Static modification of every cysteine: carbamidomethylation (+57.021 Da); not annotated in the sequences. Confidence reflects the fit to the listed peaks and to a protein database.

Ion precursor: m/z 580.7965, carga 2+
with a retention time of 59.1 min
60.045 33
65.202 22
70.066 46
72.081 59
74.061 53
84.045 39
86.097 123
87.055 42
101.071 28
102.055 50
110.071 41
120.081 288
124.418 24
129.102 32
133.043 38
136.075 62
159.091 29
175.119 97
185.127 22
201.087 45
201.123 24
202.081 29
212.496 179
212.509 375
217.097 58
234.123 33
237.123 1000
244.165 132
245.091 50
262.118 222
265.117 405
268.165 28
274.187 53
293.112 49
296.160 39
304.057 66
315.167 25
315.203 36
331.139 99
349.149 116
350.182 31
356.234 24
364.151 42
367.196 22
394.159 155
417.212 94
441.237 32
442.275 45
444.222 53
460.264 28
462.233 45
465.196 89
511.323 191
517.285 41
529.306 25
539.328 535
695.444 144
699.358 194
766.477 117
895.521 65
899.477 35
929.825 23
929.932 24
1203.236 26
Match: FNSLCPGPIR
Probability: 99%
Modified residues: only the fixed ones
Molecular formula: C51H81N15O14S
Theoretical neutral mass: 1159.5808 Da
Precursor mass error: -2.0 ppm
Matched intensity: 35%
Bond coverage: 6 of 9
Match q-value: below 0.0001
Organism: Cryptococcus neoformans
Residues the ladder does not order: F1-N2, G7-I9
Annotated peaks: 60.045 -> imm S, 70.066 -> imm P, 86.097 -> imm L/I, 87.055 -> imm N, 120.081 -> imm F, 133.043 -> imm C(cam), 175.119 -> y1, 234.123 -> a2, 245.091 -> b2-NH3, 262.118 -> b2, 268.165 -> internal GPI, 315.167 -> internal NSL, 331.139 -> b3-H2O, 349.149 -> b3, 350.182 -> y6(2+), 441.237 -> y8-H2O(2+), 442.275 -> y4, 444.222 -> b4-H2O, 462.233 -> b4, 539.328 -> y5, 699.358 -> y6, 899.477 -> y8
Apparently also in the isolation window: TYEALAPVAPK, 2+, precursor 580.32. Ions: 244.165 -> y2, 265.117 -> b2, 315.203 -> y3, 394.159 -> b3, 465.196 -> b4, 511.323 -> y5, 695.444 -> y7, 766.477 -> y8, 895.521 -> y9

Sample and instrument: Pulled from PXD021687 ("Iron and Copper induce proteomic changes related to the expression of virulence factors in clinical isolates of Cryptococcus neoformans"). In terms of species, the sample is from Cryptococcus neoformans VNI. The sample: strain: clinical isolate 2807 (VNI); material: cytoplasmic protein extract of yeast cells; medium: minimal medium. The digestion used trypsin. Measured on Q Exactive HF.